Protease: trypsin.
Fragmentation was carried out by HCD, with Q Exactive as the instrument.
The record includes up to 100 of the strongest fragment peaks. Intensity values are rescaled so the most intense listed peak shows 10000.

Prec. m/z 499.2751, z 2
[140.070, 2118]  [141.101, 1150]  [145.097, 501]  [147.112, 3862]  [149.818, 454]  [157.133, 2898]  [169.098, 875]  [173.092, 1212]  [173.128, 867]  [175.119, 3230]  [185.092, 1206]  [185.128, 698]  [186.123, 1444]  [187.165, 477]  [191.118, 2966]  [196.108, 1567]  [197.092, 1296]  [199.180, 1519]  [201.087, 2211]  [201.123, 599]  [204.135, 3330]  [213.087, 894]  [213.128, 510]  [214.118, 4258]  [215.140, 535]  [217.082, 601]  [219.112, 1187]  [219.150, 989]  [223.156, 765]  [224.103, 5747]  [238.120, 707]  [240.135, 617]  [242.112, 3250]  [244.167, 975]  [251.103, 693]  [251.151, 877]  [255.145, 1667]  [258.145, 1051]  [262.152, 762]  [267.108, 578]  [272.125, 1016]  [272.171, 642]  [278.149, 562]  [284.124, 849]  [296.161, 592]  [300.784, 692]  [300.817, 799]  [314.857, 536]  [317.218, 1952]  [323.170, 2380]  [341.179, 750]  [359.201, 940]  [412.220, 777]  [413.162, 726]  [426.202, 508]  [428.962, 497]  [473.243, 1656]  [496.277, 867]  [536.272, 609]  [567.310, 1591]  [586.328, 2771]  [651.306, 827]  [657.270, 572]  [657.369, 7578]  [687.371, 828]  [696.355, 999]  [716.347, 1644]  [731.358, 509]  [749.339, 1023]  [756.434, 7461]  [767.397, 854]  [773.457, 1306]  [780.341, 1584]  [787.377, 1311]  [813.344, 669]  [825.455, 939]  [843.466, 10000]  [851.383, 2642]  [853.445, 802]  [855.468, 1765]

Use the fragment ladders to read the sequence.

The neutral mass of the precursor (m/z 499.2751, 2+) is 996.536 Da.

Series: y; read from: C-terminus; start: water plus a proton (19.018):
y1 175.119: +156.101 = R
y2 272.171: +97.052 = P
y3 359.201: +87.030 = S
y4 473.243: +114.042 = N
y5 586.328: +113.085 = L/I
y6 657.369: +71.041 = A
y7 756.434: +99.065 = V
y8 843.466: +87.032 = S
Whole peptide (MH+) minus the last y ion: 154.08 = P with the terminal +57.02

Series: b; read from: N-terminus; start: a proton (1.007):
b ion 242.112: +241.105 = residues not identified by this step
b ion 341.179: +99.067 = V
b ion 412.220: +71.041 = A

The spectrum is assigned to [+57.0215]-PSVALNSPR, calculated mass 996.535 Da. The mass differences alone cannot distinguish L from I.

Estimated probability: 85%
Fragment matches: 157.133 (int(AL-CO)), 175.119 (y(1)), 185.092 (int(SP)), 185.128 (int(AL)), 214.118 (a(2)), 224.103 (b(2)-H2O), 240.135 (int(SVA-H2O)), 242.112 (b(2)), 255.145 (y(2)-NH3), 258.145 (int(SVA)), 272.171 (y(2)), 323.170 (b(3)-H2O), 341.179 (b(3)), 359.201 (y(3)), 412.220 (b(4)), 473.243 (y(4)), 586.328 (y(5)), 657.369 (y(6)), 756.434 (y(7)), 825.455 (y(8)-H2O), 843.466 (y(8))